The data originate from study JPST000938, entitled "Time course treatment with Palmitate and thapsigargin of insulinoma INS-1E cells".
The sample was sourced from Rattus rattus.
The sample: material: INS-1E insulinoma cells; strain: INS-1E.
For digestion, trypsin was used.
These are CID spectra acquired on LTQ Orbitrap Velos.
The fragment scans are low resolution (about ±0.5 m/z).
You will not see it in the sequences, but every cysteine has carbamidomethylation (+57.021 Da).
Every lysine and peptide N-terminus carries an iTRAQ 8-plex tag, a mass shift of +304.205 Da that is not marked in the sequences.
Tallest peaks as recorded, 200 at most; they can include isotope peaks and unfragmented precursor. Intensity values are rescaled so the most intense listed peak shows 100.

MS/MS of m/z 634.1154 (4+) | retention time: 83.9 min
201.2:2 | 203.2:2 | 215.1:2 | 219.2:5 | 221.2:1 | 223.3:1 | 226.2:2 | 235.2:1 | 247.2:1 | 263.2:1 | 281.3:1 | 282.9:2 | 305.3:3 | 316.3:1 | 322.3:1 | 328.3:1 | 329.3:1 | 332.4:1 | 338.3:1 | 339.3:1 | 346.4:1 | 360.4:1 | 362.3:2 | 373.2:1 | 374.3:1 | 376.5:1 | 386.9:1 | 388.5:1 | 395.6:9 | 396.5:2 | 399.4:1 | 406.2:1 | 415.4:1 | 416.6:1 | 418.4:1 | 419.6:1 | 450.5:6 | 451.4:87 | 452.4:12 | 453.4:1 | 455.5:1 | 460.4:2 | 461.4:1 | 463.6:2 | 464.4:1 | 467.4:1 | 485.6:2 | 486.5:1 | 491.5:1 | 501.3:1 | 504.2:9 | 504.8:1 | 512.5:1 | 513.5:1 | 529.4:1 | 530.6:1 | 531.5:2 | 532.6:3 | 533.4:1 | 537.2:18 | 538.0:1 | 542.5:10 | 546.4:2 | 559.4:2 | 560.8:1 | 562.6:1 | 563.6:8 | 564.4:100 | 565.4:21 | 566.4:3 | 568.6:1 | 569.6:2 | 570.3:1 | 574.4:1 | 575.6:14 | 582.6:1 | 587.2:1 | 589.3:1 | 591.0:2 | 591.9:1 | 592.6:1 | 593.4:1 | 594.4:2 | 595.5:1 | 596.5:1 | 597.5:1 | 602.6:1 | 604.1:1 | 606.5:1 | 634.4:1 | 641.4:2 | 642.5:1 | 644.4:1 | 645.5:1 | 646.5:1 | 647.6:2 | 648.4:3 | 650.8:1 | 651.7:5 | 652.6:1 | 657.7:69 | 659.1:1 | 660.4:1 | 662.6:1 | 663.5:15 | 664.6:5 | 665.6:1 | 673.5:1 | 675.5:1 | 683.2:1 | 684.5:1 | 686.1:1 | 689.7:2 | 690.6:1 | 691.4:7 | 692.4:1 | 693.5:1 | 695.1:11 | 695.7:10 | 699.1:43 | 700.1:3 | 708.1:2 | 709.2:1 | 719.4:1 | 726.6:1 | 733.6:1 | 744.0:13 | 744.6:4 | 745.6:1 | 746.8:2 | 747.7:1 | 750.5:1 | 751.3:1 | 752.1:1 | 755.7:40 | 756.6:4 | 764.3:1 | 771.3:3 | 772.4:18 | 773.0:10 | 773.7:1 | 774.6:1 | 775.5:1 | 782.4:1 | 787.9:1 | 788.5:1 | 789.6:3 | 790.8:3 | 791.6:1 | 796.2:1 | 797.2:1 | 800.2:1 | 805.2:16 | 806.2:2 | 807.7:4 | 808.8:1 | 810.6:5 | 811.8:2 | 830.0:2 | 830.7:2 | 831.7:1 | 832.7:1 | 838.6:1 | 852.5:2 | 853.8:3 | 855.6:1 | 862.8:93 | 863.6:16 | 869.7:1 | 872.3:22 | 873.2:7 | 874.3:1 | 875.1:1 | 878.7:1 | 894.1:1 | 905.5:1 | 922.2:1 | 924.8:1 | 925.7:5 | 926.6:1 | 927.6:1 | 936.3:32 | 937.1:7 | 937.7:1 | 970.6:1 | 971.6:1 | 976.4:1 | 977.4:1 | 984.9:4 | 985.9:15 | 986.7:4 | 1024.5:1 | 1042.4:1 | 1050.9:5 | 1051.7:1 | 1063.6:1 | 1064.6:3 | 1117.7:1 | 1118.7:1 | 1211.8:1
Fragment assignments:
451.4  y1+
452.4  y1+ isotope
542.5  b7++
546.4  y2-H2O+
564.4  y2+
565.4  y2+ isotope
569.6  y7++
591.0  b8++
663.5  y3+
664.6  y3+ isotope
699.1  b10++
755.7  b11++
805.2  b12++
810.6  y4+
811.8  y4+ isotope
862.8  b13++
925.7  y5+
926.6  y5+ isotope
936.3  b14++
985.9  b15++
Peptide: ARPPEDLPSEIVDFVLK, 99%
PTMs: only the fixed ones | Molecular formula: C102[13C]14H189N27[15N]2O33 | Calculated monoisotopic mass: 2532.4413 Da | Backbone bonds with an ion: 9 of 16 | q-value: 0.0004 | Measured neutral mass: 2532.432 Da